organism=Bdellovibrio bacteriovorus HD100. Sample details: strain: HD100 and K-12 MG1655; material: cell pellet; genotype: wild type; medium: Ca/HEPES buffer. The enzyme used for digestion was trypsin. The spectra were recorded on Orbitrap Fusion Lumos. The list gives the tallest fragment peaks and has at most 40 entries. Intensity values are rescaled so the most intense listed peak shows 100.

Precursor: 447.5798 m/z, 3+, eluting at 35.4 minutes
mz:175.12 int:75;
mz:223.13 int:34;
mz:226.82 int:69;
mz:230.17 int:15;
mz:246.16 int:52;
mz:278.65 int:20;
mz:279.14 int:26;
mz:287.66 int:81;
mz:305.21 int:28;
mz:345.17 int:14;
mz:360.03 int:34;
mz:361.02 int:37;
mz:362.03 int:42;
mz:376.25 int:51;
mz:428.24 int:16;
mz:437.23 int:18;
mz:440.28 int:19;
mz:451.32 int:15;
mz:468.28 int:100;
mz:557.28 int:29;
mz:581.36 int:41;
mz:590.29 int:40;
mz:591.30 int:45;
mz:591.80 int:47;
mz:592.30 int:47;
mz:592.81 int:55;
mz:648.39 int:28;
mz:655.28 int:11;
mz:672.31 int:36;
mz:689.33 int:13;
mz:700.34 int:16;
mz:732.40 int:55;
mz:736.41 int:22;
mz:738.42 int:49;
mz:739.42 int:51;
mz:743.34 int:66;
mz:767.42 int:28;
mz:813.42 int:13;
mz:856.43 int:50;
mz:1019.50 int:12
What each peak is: 175.12 -> y(1); 223.13 -> y(3)^2+; 287.66 -> y(4)^2+; 689.33 -> y(5); 345.17 -> y(5)^2+; 437.23 -> y(7)^2+; 468.28 -> b(1); 581.36 -> b(2); 767.42 -> b(4); 428.24 -> y(3)-17; 557.28 -> y(4)-17; 278.65 -> y(4)-18^2+; 279.14 -> y(4)-17^2+; 672.31 -> y(5)-17; 743.34 -> y(6)-17; 856.43 -> y(7)-17; 440.28 -> a(1); 305.21 -> intact tag
Likeliest peptide: [+304.2071]-YLADENRR (0.99)
Precursor mass error: +0.5 ppm
Matched intensity: 46%
Cleavages seen: 6 of 7
Protein match: Type I restriction enzyme endonuclease subunit (hsdR, Q6MH63)
Location: 793-800
Species: Bdellovibrio bacteriovorus
Stretches of unproven order: N6-R7